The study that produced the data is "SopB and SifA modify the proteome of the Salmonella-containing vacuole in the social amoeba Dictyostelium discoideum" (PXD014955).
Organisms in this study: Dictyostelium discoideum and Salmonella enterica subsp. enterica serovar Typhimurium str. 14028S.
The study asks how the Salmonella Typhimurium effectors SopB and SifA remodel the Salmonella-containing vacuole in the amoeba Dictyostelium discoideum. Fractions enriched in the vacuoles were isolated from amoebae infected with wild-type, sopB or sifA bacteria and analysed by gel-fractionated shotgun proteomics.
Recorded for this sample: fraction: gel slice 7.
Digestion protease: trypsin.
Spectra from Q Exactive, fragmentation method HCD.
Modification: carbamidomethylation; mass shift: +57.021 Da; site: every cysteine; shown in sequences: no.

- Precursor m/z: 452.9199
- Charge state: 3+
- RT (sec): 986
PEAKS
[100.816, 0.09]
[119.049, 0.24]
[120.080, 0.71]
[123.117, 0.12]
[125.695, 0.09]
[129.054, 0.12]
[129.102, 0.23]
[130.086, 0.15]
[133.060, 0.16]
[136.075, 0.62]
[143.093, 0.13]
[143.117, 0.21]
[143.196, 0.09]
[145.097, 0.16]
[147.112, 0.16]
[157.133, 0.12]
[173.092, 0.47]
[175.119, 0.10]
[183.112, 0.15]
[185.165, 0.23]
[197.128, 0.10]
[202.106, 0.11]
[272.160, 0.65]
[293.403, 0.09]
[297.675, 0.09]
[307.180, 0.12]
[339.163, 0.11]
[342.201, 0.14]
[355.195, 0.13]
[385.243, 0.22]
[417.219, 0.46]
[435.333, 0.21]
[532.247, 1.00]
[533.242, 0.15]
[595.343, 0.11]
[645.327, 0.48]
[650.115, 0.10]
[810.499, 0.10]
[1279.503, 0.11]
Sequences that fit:
* TAVIIDVLDQNR [firm, 99%]
Chemical formula: C58H101N17O20
Calculated monoisotopic mass: 1355.7409 Da
Share of listed intensity explained: 43%
Bond coverage: 7 of 11
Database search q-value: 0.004
Species: Dictyostelium discoideum
Neutral mass: 1355.738 Da
Assigned peaks: a2 at 145.097 | b2 at 173.092 | y1 at 175.119 | b3 at 272.160 | int IID at 342.201 | b4 at 385.243 | y3 at 417.219 | y4 at 532.247 | b6-18 at 595.343 | y5 at 645.327